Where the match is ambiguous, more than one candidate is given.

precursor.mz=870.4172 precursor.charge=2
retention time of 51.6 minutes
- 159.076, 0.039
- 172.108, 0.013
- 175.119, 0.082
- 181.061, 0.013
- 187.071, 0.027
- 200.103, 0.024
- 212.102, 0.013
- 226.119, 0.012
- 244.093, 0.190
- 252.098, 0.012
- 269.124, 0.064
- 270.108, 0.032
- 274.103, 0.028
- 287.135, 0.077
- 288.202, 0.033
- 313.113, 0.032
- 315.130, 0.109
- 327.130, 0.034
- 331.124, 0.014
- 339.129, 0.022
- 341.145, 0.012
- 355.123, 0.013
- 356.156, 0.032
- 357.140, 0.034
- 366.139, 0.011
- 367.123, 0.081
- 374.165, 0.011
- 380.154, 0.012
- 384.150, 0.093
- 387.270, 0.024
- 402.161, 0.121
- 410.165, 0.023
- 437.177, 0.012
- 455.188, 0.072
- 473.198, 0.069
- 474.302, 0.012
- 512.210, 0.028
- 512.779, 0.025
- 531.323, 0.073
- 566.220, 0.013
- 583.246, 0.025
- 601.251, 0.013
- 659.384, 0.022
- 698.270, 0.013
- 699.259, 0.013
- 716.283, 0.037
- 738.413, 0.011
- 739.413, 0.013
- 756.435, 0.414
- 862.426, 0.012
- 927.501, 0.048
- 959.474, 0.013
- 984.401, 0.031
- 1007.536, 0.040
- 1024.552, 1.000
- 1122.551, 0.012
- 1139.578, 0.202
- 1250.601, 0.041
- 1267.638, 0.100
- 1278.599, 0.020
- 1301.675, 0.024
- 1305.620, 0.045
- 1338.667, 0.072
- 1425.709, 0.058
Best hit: GADASAQDPGNPQGSVIR - confident
Chemical formula: C70H114N24O28
Bonds covered: 14 of 17
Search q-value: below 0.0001
Observed mass: 1738.820 Da
Residues the ladder does not order: G1-D3, G10-N11
Peak labels: 175.119 y1, 288.202 y2, 387.270 y3, 474.302 y4, 531.323 y5, 659.384 y6, 756.435 y7, 927.501 y9, 1024.552 y10, 512.779 y10^2, 1139.578 y11, 1267.638 y12, 1338.667 y13, 1425.709 y14, 244.093 b3, 315.130 b4, 402.161 b5, 473.198 b6, 601.251 b7, 716.283 b8, 984.401 b11, 739.413 y7-NH3, 1122.551 y11-NH3, 1250.601 y12-NH3, 384.150 b5-H2O, 455.188 b6-H2O, 583.246 b7-H2O, 698.270 b8-H2O, 699.259 b8-NH3, 287.135 a4, 374.165 a5, 159.076 internal AS, 172.108 internal AQ-CO, 187.071 internal AD, 200.103 internal AQ, 212.102 internal NP, 226.119 internal PQ, 269.124 internal PGN, 270.108 internal DPG, 274.103 internal DAS, 341.145 internal QDP

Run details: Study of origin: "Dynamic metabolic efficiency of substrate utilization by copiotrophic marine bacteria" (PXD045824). Organisms in this study: Alteromonas macleodii and Ruegeria pomeroyi DSS-3. The sample was digested using trypsin. For these measurements the instrument was Orbitrap Fusion.